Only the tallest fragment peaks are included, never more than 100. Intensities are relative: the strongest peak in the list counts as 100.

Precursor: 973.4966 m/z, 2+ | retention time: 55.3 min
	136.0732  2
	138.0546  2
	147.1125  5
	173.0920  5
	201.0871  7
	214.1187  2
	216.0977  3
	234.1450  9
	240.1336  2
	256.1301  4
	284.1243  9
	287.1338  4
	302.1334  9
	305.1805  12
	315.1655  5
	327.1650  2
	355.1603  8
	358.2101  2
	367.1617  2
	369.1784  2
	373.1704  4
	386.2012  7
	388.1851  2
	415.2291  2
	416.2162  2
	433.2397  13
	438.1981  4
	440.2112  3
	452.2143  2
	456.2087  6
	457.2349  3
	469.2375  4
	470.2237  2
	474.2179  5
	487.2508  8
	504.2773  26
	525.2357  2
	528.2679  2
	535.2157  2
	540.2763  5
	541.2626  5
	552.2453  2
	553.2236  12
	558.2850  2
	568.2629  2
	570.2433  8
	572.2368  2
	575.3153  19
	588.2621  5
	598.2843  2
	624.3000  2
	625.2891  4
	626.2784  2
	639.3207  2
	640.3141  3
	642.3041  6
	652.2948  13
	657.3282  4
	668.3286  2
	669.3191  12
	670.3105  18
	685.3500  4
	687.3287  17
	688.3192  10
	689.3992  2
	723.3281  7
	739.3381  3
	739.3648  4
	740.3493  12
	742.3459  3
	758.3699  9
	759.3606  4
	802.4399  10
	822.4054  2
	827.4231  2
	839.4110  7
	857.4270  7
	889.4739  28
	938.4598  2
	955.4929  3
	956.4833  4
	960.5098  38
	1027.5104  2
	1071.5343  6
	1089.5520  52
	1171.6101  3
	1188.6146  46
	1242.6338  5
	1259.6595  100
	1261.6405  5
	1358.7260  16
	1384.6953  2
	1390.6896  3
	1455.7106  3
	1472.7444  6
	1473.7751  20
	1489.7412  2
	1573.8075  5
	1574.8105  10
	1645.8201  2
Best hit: AETATNVAVEASNLAAQASK
Probability: 0.99
Close rivals: -
Modifications: none; Molecular formula: C80H136N24O32; Explained intensity: 72%; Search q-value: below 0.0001; Source protein: Uncharacterized protein (SMACR_05340, A0A8S8ZSR6); Position in protein: 12-31; Taxon: Sordaria macrospora; Measured neutral mass: 1944.979 Da; Order not fixed by the main ion series: A1-E2, N13-L14
Explained peaks: {"147.11": "y1", "173.09": "a2", "201.09": "b2", "214.12": "internal NV", "216.10": "internal TN", "234.15": "y2", "284.12": "b3-H2O", "287.13": "internal ATN", "302.13": "b3", "305.18": "y3", "315.17": "internal TNV", "355.16": "b4-H2O", "373.17": "b4", "386.20": "internal ATNV", "388.19": "internal TATN", "415.23": "y4-H2O", "416.22": "y4-NH3", "433.24": "y4", "456.21": "b5-H2O", "474.22": "b5", "487.25": "y5-NH3", "504.28": "y5", "558.29": "y6-NH3", "570.24": "b6-H2O", "575.32": "y6", "588.26": "b6", "669.32": "b7-H2O", "670.31": "b7-NH3", "687.33": "b7", "740.35": "b8-H2O", "758.37": "b8", "802.44": "y8", "857.43": "b9", "889.47": "y9", "960.51": "y10", "1071.53": "y11-H2O", "1089.55": "y11", "1188.61": "y12", "1242.63": "y13-NH3", "1259.66": "y13", "1358.73": "y14", "1573.81": "y16"}

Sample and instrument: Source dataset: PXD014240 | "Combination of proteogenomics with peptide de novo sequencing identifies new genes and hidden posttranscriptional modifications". Source species: Sordaria macrospora. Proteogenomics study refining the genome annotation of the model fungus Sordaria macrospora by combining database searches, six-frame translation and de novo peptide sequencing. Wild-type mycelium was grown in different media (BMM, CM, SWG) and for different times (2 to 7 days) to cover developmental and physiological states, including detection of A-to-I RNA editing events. Proteolytic enzyme: trypsin.